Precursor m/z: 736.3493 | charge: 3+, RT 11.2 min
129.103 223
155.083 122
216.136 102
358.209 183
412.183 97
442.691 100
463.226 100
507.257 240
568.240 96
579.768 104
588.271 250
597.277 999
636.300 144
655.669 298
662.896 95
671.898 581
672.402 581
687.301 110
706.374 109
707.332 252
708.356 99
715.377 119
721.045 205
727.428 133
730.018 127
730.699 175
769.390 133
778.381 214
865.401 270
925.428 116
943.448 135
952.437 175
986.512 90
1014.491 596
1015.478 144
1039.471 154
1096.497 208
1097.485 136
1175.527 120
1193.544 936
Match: SKAAPEGQSSAPGSSSAAESWSK, probability 0.99
Modified residues: none | Bond coverage: 13 of 22 | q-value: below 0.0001 | Protein's organism: Acididesulfobacillus acetoxydans | Neutral mass: 2206.026 Da
Interpreted peaks:
y1-H2O	129.103
internal-PG	155.083
b2	216.136
b4	358.209
internal-PEGQ	412.183
b10-H2O^2	463.226
y4	507.257
y12-H2O^2	588.271
y12^2	597.277
y5	636.300
y6	707.332
b8	769.390
y7	778.381
y8	865.401
y19^2	925.428
b10	943.448
y9	952.437
b11	1014.491
y10	1039.471
y11	1096.497
y12-H2O	1175.527
y12	1193.544

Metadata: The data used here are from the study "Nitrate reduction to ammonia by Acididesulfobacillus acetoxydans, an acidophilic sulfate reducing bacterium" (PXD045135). The analysed material came from Acididesulfobacillus acetoxydans. Proteolysis: trypsin. Measured on Orbitrap Exploris 480 (HCD).